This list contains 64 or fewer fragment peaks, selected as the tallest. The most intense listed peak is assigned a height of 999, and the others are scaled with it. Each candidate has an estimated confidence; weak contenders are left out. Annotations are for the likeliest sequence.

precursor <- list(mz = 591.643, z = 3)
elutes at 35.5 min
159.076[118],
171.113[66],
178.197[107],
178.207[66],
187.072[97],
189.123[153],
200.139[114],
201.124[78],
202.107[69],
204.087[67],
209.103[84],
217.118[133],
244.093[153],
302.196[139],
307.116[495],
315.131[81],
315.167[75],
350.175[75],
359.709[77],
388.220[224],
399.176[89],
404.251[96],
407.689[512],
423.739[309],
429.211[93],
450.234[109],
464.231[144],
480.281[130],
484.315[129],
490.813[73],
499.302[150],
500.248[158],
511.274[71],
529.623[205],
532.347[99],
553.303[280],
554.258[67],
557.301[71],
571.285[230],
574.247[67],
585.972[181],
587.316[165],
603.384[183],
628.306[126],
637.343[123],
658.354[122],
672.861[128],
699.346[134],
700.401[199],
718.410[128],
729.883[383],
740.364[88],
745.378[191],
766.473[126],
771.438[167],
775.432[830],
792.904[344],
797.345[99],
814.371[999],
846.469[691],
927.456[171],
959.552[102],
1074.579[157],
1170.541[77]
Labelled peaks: 189.12 is y2, 404.25 is y4, 532.35 is y5, 603.38 is y6, 302.20 is y6(2+), 718.41 is y7, 359.71 is y7(2+), 775.43 is y8, 388.22 is y8(2+), 846.47 is y9, 423.74 is y9(2+), 959.55 is y10, 480.28 is y10(2+), 1074.58 is y11, 637.34 is y13(2+), 672.86 is y14(2+), 729.88 is y15(2+), 529.62 is y16(3+), 553.30 is y17(3+), 187.07 is b2, 315.17 is b3, 429.21 is b4, 500.25 is b5, 571.29 is b6, 699.35 is b7, 350.18 is b7(2+), 814.37 is b8, 407.69 is b8(2+), 927.46 is b9, 464.23 is b9(2+), 1170.54 is b12, 792.90 is b16(2+), 171.11 is y2-H2O, 700.40 is y7-H2O, 554.26 is b6-NH3, 797.35 is b8-NH3, 399.18 is b8-NH3(2+), 159.08 is a2, 585.97 is precursor-NH3(3+), 200.14 is internal-AK, 244.09 is internal-QD, 315.13 is internal-AQD
Call: DAKNAAQDLAGDAKSKIG (0.99)
PTMs: none
Share of listed intensity explained: 76%
Bonds covered: 15 of 17
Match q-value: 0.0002
Observed mass: 1771.907 Da
Residues whose order the peaks leave open: S15-K16, I17-G18

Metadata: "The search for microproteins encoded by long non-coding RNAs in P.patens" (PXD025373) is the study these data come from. Source species: Physcomitrium patens. Conditions of this sample: material: gametophore; extract: endogenous peptides. No enzymatic digestion preceded the measurement of these peptides. How were the spectra acquired? On Q Exactive HF, using HCD.